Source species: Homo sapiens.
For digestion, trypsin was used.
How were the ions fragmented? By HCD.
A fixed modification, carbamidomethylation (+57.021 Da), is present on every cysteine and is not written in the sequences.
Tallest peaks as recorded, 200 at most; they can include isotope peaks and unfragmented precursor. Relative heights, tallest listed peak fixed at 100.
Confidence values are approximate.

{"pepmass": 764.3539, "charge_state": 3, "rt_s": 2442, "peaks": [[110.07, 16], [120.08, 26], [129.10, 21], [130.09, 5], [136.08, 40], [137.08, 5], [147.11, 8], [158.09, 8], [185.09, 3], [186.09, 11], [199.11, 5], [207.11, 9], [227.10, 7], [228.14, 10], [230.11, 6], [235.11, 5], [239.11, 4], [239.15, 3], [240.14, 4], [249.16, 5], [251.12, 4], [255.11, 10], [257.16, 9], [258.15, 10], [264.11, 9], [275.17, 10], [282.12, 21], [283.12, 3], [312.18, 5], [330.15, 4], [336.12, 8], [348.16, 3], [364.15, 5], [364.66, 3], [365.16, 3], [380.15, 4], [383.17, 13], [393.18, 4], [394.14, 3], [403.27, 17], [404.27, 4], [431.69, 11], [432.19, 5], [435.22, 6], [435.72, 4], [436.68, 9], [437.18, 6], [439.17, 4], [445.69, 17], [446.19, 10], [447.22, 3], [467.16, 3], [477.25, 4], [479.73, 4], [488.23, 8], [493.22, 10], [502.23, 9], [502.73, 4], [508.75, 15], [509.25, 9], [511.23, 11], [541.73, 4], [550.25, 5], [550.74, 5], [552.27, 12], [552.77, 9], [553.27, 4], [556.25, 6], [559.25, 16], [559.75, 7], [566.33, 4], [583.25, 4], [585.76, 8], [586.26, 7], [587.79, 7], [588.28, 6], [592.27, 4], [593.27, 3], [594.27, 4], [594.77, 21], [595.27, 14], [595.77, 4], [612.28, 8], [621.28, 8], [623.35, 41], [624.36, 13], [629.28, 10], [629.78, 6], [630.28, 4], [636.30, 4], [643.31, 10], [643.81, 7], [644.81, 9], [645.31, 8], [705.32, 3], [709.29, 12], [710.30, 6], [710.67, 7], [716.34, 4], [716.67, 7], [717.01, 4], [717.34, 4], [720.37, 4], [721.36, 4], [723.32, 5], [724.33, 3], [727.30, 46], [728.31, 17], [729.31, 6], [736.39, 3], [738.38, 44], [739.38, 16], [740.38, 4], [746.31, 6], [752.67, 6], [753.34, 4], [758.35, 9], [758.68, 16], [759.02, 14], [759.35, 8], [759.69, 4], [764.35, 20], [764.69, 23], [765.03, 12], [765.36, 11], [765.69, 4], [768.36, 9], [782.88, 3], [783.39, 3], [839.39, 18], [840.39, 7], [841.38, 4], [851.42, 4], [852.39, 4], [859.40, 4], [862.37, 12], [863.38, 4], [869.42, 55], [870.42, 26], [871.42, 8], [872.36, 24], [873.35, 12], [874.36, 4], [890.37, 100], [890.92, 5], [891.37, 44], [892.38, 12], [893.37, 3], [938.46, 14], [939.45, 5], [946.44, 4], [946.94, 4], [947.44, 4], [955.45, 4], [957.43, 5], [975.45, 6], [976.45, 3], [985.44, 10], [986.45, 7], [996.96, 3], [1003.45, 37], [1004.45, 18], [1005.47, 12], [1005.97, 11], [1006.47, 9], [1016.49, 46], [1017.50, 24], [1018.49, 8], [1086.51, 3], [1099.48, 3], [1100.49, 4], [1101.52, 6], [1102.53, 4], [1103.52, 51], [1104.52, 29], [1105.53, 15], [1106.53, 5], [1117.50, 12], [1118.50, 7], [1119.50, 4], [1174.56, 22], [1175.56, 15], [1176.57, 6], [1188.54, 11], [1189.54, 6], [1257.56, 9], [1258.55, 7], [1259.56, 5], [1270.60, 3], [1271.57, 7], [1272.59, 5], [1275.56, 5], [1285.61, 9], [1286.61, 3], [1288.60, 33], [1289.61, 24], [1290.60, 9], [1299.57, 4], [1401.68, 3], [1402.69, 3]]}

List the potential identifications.
SGHTQTDYINASFMDGYKQK - 0.99

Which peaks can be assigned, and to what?
110.07 imm(H); 120.08 imm(F); 129.10 y1-H2O; 130.09 y1-NH3; 136.08 imm(Y); 137.08 imm(Y) isotope; 147.11 y1; 158.09 internal-NA-CO; 186.09 internal-NA; 207.11 internal-SF-CO; 228.14 internal-IN; 230.11 internal-TQ; 235.11 internal-SF; 239.11 internal-HT; 257.16 y2-H2O; 258.15 y2-NH3; 264.11 b3-H2O; 275.17 y2; 282.12 b3; 283.12 b3 isotope; 312.18 y5++; 336.12 internal-DGY; 364.15 b7++; 364.66 b7++ isotope; 365.16 b7++ 2nd isotope; 380.15 internal-TDY; 383.17 b4; 394.14 internal-FMD; 403.27 y3; 404.27 y3 isotope; 435.22 y7++; 435.72 y7++ isotope; 436.68 b8-H2O++; 445.69 b8++; 446.19 internal-TQTD; 467.16 internal-MDGY; 477.25 internal-GYKQ; 493.22 b5-H2O; 502.23 b9++; 502.73 b9++ isotope; 508.75 y8++; 509.25 y8++ isotope; 511.23 b5; 550.25 b10-H2O++; 550.74 b10-NH3++; 552.27 y9++; 552.77 y9++ isotope; 553.27 y9++ 2nd isotope; 559.25 b10++; 559.75 b10++ isotope; 566.33 y4; 585.76 b11-H2O++; 587.79 y10++; 588.28 y10++ isotope; 594.27 b6-H2O; 594.77 b11++; 595.27 b11++ isotope; 595.77 b11++ 2nd isotope; 612.28 b6; 623.35 y5; 624.36 y5 isotope; 629.28 b12-H2O++; 629.78 b12-H2O++ isotope; 630.28 b12-H2O++ 2nd isotope; 636.30 y11-NH3++; 644.81 y11++; 645.31 y11++ isotope; 709.29 b7-H2O; 710.30 b7-H2O isotope; 716.34 y18+++; 716.67 y18+++ isotope; 717.01 y18+++ 2nd isotope; 717.34 y18+++ 3rd isotope; 720.37 y6-H2O; 727.30 b7; 728.31 b7 isotope; 729.31 b7 2nd isotope; 738.38 y6; 739.38 y6 isotope; 740.38 y6 2nd isotope; 758.35 parent-H2O+++; 758.68 parent-NH3+++; 759.02 parent-NH3+++ isotope; 759.35 parent-NH3+++ 2nd isotope; 759.69 parent-NH3+++ 3rd isotope; 764.35 parent+++; 764.69 parent+++ isotope; 765.03 parent+++ 2nd isotope; 765.36 parent+++ 3rd isotope; 782.88 y13++; 783.39 y13++ isotope; 851.42 y7-H2O; 852.39 y7-NH3; 862.37 a8; 863.38 a8 isotope; 869.42 y7; 870.42 y7 isotope; 871.42 y7 2nd isotope; 872.36 b8-H2O; 873.35 b8-H2O isotope; 874.36 b8-H2O 2nd isotope; 890.37 b8; 890.92 y15++; 891.37 b8 isotope; 892.38 b8 2nd isotope; 893.37 b8 3rd isotope; 946.44 y16-NH3++; 946.94 y16-NH3++ isotope; 947.44 y16-NH3++ 2nd isotope; 985.44 b9-H2O; 986.45 b9-H2O isotope; 996.96 y17-NH3++; 1003.45 b9; 1004.45 b9 isotope; 1005.47 b9 2nd isotope; 1006.47 b9 3rd isotope; 1016.49 y8; 1017.50 y8 isotope; 1018.49 y8 2nd isotope; 1099.48 b10-H2O; 1100.49 b10-H2O isotope; 1103.52 y9; 1104.52 y9 isotope; 1105.53 y9 2nd isotope; 1106.53 y9 3rd isotope; 1117.50 b10; 1118.50 b10 isotope; 1119.50 b10 2nd isotope; 1174.56 y10; 1175.56 y10 isotope; 1176.57 y10 2nd isotope; 1188.54 b11; 1189.54 b11 isotope; 1257.56 b12-H2O; 1270.60 y11-H2O; 1271.57 y11-NH3; 1272.59 y11-NH3 isotope; 1275.56 b12; 1288.60 y11; 1289.61 y11 isotope; 1290.60 y11 2nd isotope; 1401.68 y12; 1402.69 y12 isotope